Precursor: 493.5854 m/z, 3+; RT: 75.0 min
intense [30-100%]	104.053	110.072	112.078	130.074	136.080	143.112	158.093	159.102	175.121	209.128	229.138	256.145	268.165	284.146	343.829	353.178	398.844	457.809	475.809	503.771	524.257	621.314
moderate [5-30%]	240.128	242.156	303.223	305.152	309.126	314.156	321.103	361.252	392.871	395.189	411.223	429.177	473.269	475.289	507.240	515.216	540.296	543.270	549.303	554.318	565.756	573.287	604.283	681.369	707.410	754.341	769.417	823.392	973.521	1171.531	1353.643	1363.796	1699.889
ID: VSVEAGIAMPWYR [very likely]
Modified residues: none
Molecular formula: C68H103N17O18S
Calculated monoisotopic mass: 1477.7388 Da
Intensity explained: 24%
Residues whose order the peaks leave open: V1-G6, A8-M9, W11-Y12
Interpreted peaks: 175.121 is y1; 524.257 is y3; 621.314 is y4; 823.392 is y6; 543.270 is b6; 158.093 is y1-NH3; 507.240 is y3-NH3; 604.283 is y4-NH3; 268.165 is b3-H2O; 104.053 is Imm-M

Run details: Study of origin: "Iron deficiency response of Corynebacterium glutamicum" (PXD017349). The sample material stems from Corynebacterium glutamicum ATCC 13032. The sample: strain: ATCC 13032; genotype: wild type; material: cells; medium: glucose minimal medium; time: late exponential phase; treatment: regular iron; dose: 36 µM iron. Protein digestion was performed with trypsin. MS instrument: TripleTOF 6600.